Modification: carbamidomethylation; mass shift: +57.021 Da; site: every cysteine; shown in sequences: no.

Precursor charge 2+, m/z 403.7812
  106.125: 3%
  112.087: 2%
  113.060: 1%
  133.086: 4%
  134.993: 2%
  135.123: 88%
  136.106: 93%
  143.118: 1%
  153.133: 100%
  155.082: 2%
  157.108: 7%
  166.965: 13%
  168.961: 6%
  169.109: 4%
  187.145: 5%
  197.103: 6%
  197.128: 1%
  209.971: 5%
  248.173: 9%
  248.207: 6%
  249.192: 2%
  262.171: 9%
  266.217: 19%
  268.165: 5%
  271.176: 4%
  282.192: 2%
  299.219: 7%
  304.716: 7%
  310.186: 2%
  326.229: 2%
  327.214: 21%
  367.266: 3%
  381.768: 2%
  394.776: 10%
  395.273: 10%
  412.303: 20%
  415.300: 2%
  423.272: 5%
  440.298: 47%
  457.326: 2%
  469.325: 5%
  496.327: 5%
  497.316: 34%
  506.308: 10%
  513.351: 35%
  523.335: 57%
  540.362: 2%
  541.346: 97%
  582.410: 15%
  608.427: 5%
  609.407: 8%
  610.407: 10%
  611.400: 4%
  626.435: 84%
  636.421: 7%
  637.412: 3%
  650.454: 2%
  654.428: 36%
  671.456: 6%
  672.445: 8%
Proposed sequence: K[Label:13C(6)]NK[Label:13C(6)]GTLK[Label:13C(6)] [65%]; none of these [35%]
Peak annotations:
y1+ 153.13
b5+ 541.35
y1-NH3+ 136.11
y1-H2O+ 135.12
a6+ 626.44
b5-H2O+ 523.34
b4+ 440.30
b6+ 654.43
a5+ 513.35
a4+ 412.30
y2+ 266.22
parent-H2O++ 394.78
parent-NH3++ 395.27
b5-H2O++ 262.17
y6+ 672.45
b6-H2O+ 636.42
y2-H2O+ 248.21
b4-NH3+ 423.27
b5++ 271.18
y3+ 367.27
b6-NH3+ 637.41
y2-NH3+ 249.19

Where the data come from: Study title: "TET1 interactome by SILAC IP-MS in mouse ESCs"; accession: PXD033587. Organism: Mus musculus. Recorded for this sample: material: embryonic stem cells; silac mix: Tet1 FLAG IP (light) vs empty vector IP (heavy). Digestion was done with trypsin. How were the spectra acquired? On LTQ Orbitrap Velos, using HCD.